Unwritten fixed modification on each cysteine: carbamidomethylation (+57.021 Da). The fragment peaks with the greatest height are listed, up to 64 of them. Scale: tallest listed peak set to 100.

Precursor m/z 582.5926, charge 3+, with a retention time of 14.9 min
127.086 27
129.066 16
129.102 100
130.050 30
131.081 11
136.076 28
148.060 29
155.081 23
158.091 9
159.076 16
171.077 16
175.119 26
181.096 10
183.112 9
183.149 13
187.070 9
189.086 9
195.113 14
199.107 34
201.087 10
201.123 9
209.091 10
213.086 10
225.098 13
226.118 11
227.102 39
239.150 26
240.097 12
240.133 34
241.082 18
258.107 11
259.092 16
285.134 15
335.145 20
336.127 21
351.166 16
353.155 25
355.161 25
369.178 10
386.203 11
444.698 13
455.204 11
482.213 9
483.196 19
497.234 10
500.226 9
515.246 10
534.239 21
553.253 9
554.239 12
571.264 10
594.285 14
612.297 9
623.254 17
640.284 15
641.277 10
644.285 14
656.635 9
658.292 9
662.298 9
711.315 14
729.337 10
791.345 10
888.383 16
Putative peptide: QSHFASAEPEQKEEE - very strong
Modified residues: none
Elemental formula: C73H108N20O30
Cleavages seen: 10 of 14
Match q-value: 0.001
Observed mass: 1744.756 Da
Stretches of unproven order: Q1-H3, K12-E14
Peak annotations:
* 148.060 = y1
* 534.239 = y4
* 662.298 = y5
* 791.345 = y6
* 888.383 = y7
* 444.698 = y7(2+)
* 353.155 = b3
* 500.226 = b4
* 571.264 = b5
* 658.292 = b6
* 729.337 = b7
* 130.050 = y1-H2O
* 259.092 = y2-H2O
* 644.285 = y5-H2O
* 335.145 = b3-H2O
* 336.127 = b3-NH3
* 482.213 = b4-H2O
* 483.196 = b4-NH3
* 553.253 = b5-H2O
* 554.239 = b5-NH3
* 640.284 = b6-H2O
* 641.277 = b6-NH3
* 711.315 = b7-H2O
* 355.161 = PEQ internal
* 386.203 = EQK internal
* 515.246 = EQKE internal
* 612.297 = PEQKE internal

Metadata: Protease for the digest: trypsin. Fragment ions were generated by HCD.